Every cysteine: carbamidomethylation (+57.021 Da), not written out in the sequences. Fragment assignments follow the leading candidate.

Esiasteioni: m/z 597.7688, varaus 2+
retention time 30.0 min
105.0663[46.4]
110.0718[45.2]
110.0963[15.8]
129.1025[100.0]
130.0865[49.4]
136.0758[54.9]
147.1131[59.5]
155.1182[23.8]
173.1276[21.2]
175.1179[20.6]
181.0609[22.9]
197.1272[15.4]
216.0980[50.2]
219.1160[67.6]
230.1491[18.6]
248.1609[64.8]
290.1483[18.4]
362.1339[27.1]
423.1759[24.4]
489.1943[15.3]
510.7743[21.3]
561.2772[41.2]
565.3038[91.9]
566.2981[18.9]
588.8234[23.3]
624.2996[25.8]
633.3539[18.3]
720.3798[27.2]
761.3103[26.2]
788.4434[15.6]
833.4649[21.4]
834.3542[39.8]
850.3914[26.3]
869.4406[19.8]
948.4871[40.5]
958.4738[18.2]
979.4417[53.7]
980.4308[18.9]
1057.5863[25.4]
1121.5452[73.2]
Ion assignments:
| m/z | ion |
|---|---|
| 129.1025 | y1-H2O+ |
| 130.0865 | y1-NH3+ |
| 147.1131 | y1+ |
| 216.0980 | b2+ |
| 230.1491 | y2-H2O+ |
| 248.1609 | y2+ |
| 850.3914 | y7+ |
| 979.4417 | y8+ |
Candidates, best first:
- SQEDLENMTK, 90%
Molecular formula: C47H79N13O21S
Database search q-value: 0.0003
Source protein: Diguanylate kinase signaling protein (CD630_07070, Q189Q1)
Order not fixed by the main ion series: S1-Q2, D4-M8

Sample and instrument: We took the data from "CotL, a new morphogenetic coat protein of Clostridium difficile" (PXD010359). Sample species: Clostridioides difficile 630. The sample: strain: 630; material: spores; extract: total spore proteins, urea 8 M. The proteins had been digested by trypsin. How were the spectra acquired? On Q Exactive HF, using HCD.